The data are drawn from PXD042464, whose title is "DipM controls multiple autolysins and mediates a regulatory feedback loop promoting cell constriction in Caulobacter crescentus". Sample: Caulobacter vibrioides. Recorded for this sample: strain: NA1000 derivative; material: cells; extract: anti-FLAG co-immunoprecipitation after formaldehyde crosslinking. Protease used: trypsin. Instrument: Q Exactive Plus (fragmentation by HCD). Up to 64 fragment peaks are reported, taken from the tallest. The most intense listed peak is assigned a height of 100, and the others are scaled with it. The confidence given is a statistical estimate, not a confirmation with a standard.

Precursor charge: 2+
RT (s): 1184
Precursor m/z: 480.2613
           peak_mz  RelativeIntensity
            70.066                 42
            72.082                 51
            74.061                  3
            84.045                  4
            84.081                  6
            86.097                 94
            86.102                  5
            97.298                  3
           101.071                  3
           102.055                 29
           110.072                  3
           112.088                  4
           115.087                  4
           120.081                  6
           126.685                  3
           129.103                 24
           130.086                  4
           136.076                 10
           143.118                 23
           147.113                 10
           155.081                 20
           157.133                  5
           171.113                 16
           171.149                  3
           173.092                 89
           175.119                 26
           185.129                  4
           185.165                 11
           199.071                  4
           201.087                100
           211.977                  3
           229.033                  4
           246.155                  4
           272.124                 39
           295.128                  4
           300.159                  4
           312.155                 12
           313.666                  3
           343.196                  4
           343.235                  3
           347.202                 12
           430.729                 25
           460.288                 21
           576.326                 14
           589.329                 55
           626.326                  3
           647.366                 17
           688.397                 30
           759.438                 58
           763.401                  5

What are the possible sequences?
AEAVELTAR
Est. probability: 0.99

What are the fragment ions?
imm(V)	72.082
imm(T)	74.061
imm(E-H2O)	84.045
imm(L/I)	86.097
imm(E)	102.055
imm(R-NH3)	112.088
AV-CO internal	143.118
AV internal	171.113
a2	173.092
y1	175.119
b2	201.087
y2	246.155
b3	272.124
y3	347.202
y4	460.288
y5	589.329
y6	688.397
y7	759.438

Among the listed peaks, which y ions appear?
y1, y2, y3, y4, y5, y6 and y7.

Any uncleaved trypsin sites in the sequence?
None were missed.

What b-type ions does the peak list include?
b2 and b3.